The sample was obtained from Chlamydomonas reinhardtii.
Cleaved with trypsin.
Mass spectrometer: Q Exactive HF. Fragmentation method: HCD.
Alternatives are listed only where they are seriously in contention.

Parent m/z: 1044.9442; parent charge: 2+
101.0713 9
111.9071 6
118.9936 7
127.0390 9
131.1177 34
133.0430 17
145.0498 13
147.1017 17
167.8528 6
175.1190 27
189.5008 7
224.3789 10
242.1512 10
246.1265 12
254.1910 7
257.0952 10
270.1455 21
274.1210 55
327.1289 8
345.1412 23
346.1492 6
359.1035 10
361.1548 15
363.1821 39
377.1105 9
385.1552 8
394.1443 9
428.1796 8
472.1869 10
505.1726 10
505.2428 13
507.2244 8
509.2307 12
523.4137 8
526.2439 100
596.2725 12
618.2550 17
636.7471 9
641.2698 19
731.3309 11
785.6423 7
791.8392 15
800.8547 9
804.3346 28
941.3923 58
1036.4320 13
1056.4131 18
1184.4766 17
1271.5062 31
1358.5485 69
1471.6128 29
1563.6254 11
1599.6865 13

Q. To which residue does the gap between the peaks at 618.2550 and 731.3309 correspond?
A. The difference is 113.0759, which corresponds to leucine or isoleucine (L/I), residue mass 113.0841.

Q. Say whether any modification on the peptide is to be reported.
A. Yes. To be listed: carbamidomethylation on C2.

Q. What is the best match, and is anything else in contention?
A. LC[+57.0215]SEQLSSQDHYDYGMR (high, 99%)

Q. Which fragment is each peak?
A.
y4	526.2439
y11	1358.5485
y7	941.3923
b2	274.1210
y3	363.1821
y10	1271.5062
y12	1471.6128
y6	804.3346
y1	175.1190
int SEQ	345.1412
y5	641.2698
y8	1056.4131
y9	1184.4766
imm C(cam)	133.0430
b5	618.2550
y13-NH3++	791.8392
b3	361.1548
y13	1599.6865
parent-NH3++	1036.4320
a2	246.1265
b13	1563.6254
b6	731.3309
int C[+57.0215]SEQ	505.1726
int C[+57.0215]SE-H2O	359.1035
b4-H2O	472.1869
int QL	242.1512
imm Q	101.0713
int C[+57.0215]SE	377.1105
int SEQ-H2O	327.1289
y3-NH3	346.1492

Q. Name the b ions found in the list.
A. b2, b3, b5, b6 and b13.